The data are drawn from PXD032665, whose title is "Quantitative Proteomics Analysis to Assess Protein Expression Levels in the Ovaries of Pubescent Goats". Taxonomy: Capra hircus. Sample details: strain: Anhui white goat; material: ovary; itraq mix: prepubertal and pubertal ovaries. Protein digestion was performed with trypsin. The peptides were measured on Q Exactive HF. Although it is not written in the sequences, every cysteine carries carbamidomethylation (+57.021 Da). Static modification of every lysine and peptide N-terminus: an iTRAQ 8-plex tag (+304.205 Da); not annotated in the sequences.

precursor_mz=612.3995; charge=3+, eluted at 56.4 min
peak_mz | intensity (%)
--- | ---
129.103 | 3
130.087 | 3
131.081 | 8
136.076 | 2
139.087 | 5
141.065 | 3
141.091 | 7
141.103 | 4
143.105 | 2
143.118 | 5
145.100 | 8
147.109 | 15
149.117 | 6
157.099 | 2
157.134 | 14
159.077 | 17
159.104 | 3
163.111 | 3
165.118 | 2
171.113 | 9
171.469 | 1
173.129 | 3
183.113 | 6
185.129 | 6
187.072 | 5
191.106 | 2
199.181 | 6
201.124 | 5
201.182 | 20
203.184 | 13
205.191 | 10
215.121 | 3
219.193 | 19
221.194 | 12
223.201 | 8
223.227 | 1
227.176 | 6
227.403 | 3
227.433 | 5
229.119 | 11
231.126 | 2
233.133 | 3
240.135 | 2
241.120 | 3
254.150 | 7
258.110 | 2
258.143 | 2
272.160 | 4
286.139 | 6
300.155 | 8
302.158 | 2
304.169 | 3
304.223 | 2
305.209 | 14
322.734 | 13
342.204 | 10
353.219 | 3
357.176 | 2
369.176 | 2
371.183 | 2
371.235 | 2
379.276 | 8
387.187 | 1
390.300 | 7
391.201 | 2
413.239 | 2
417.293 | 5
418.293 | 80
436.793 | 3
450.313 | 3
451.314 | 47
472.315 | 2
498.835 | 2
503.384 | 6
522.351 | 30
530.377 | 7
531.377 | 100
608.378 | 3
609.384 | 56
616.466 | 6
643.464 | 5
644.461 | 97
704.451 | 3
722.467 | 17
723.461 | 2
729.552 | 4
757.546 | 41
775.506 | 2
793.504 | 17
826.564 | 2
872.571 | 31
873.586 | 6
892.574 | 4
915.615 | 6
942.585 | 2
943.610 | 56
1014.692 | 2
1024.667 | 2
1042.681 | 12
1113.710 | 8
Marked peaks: 531.377 = b2, 644.461 = b3, 418.293 = b1, 943.610 = b6, 609.384 = y3, 451.314 = y1, 757.546 = b4, 872.571 = b5, 522.351 = y2, 159.077 = int SA, 793.504 = y5, 722.467 = y4, 305.209 = cleaved tag, 157.134 = int AL-CO, 1042.681 = b7, 229.119 = int LN(deam), 171.113 = int AV, 131.081 = int SA-CO, 1113.710 = b8, 300.155 = int LN(deam)A, 254.150 = int ALS-H2O, 390.300 = a1, 915.615 = a6, 286.139 = int N(deam)AV, 183.113 = int LS-H2O, 199.181 = int IL-CO, 616.466 = a3, 185.129 = int AL, 503.384 = a2, 227.176 = int IL, 143.118 = int AV-CO, 187.072 = int N(deam)A, 201.124 = int LS, 272.160 = int ALS, 729.552 = a4, 892.574 = y6, 173.129 = int LS-CO, 141.065 = int SA-H2O, 704.451 = y4-H2O, 357.176 = int N(deam)AVA, 413.239 = int LLN(deam)A, 1024.667 = b7-H2O
Putative IDs:
1) LILLN(deam)AVALSAK (almost certain)
PTMs: deamidation on N5 | Molecular formula: C71[13C]14H151N19[15N]2O22 | Calculated mass: 1834.1753 Da | Error: +0.7 ppm | Matched intensity: 74% | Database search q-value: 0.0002 | Protein: Serpin family G member 1 (SERPING1, A0A452F9H1) | Residues: 267-278 | Neutral mass: 1834.177 Da | Order not fixed by the main ion series: none